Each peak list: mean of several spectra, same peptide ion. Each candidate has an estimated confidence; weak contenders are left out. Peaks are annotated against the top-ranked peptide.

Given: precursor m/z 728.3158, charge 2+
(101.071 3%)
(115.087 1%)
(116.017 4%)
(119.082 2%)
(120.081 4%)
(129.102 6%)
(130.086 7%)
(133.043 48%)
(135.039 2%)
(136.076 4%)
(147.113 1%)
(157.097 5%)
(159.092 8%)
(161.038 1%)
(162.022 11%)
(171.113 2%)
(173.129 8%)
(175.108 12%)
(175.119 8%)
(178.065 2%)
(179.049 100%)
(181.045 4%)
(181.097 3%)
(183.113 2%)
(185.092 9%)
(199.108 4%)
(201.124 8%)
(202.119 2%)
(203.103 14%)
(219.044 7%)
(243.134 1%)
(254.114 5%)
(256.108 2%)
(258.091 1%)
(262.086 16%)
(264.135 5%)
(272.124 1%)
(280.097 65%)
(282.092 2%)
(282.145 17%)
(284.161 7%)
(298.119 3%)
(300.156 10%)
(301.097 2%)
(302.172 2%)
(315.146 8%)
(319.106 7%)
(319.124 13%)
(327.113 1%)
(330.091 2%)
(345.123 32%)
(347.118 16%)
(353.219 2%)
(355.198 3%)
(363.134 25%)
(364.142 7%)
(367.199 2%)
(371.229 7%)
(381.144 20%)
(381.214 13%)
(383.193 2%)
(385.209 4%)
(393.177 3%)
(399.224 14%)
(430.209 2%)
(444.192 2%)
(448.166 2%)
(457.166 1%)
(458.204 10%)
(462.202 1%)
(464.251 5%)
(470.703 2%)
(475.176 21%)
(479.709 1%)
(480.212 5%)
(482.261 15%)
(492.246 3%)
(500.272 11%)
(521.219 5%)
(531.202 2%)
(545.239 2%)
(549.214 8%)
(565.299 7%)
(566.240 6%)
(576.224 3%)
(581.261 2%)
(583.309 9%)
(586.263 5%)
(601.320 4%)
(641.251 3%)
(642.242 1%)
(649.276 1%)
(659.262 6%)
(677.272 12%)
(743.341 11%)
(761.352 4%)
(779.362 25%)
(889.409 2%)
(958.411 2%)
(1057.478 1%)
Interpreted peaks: 101.071 [imm Q], 133.043 [imm C(cam)], 159.092 [imm W], 161.038 [y1-H2O], 171.113 [internal PT-CO], 173.129 [internal TV-CO], 175.108 [a2], 179.049 [y1], 181.097 [internal PT-H2O], 183.113 [internal TV-H2O], 185.092 [b2-H2O], 199.108 [internal PT], 201.124 [internal TV], 203.103 [b2], 262.086 [y2-H2O], 280.097 [y2], 282.145 [internal PTT-H2O], 284.161 [internal TTV-H2O], 300.156 [internal PTT], 302.172 [internal TTV], 315.146 [internal WQ], 319.124 [internal C[Carbamidomethyl]W-CO], 345.123 [b3-H2O], 347.118 [internal C[Carbamidomethyl]W], 363.134 [b3], 364.142 [b3 13C], 381.144 [y3], 399.224 [internal PTTV], 448.166 [internal TC[Carbamidomethyl]W], 462.202 [y4-H2O], 475.176 [internal C[Carbamidomethyl]WQ], 480.212 [y4], 500.272 [internal PTTVT], 521.219 [a4], 531.202 [b4-H2O], 549.214 [b4], 576.224 [internal TC[Carbamidomethyl]WQ], 581.261 [y5], 601.320 [internal PTTVTT], 649.276 [a5], 659.262 [b5-H2O], 677.272 [b5], 761.352 [y7-H2O], 779.362 [y7], 889.409 [y8-H2O], 958.411 [b8-H2O], 1057.478 [b9-H2O]
Candidate: TTC[Carbamidomethyl]WQPTTVTTC[Carbamidomethyl] (99%)
Elemental formula: C60H94N16O22S2; Theoretical neutral mass: 1454.6170 Da; Share of listed intensity explained: 72%; Bond coverage: 9 of 11; Protein: Keratin-associated protein 9-3 (KRTAP9-3, Q9BYQ3)

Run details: The sample was obtained from Homo sapiens. The method of fragmentation was HCD.